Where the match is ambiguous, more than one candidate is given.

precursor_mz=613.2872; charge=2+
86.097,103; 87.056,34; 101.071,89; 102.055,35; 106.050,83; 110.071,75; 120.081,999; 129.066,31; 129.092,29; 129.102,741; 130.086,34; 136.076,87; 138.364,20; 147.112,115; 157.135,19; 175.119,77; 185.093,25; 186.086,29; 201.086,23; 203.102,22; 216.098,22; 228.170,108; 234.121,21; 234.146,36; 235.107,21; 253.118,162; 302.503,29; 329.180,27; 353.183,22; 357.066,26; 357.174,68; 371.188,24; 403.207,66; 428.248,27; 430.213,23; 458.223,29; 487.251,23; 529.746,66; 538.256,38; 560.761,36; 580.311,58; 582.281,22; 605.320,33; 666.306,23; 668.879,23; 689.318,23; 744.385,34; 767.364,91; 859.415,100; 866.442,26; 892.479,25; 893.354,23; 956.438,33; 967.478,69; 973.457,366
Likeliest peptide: VKAETTNDNFS (confident)
Mods: none | Calculated mass: 1224.5622 Da | Matched intensity: 49% | Bond coverage: 6 of 10 | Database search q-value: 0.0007 | Order not fixed by the main ion series: V1-K2, A3-E4, T5-N7
Ions assigned:
87.056: imm N
102.055: imm E
106.050: y1+
120.081: imm F
185.093: int(TT-H2O)
201.086: int(AE)
203.102: int(TT)
216.098: int(TN)
228.170: b2+
235.107: y2-H2O+
253.118: y2+
329.180: int(KAE)
428.248: b4+
430.213: b8++
560.761: b10++
744.385: b7+
859.415: b8+
956.438: b9-NH3+
973.457: b9+

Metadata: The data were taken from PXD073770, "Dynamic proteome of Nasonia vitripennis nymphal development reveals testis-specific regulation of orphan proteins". The origin of the sample is Nasonia vitripennis. Digestion enzyme: trypsin. The peptides were measured on Q Exactive HF.